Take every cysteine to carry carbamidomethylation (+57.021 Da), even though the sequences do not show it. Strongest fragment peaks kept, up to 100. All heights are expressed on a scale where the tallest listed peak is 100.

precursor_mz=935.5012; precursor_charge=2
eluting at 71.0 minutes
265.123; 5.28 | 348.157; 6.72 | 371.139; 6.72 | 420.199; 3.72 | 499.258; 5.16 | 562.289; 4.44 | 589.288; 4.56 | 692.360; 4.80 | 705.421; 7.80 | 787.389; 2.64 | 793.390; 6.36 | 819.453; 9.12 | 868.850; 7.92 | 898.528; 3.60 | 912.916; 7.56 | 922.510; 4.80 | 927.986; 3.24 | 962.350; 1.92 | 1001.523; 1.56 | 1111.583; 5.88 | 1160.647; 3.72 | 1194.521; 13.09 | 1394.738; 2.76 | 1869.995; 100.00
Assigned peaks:
| m/z | ion |
|---|---|
| 705.421 | y7 |
| 819.453 | y8 +N |
| 1394.738 | y13 |
| 348.157 | b3 +EAF |
| 1869.995 | prec |
Sequence: EAFKFTEVVNLGTTSVK (0.90)
PTMs: none | Calculated monoisotopic mass: 1868.9884 Da | Explained intensity: 57% | Protein's organism: Flavobacterium johnsoniae | Neutral mass: 1868.988 Da

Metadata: Biological source: Flavobacterium johnsoniae. The sample: medium: CYE medium. Protein digestion was performed with trypsin. Recorded on timsTOF Pro.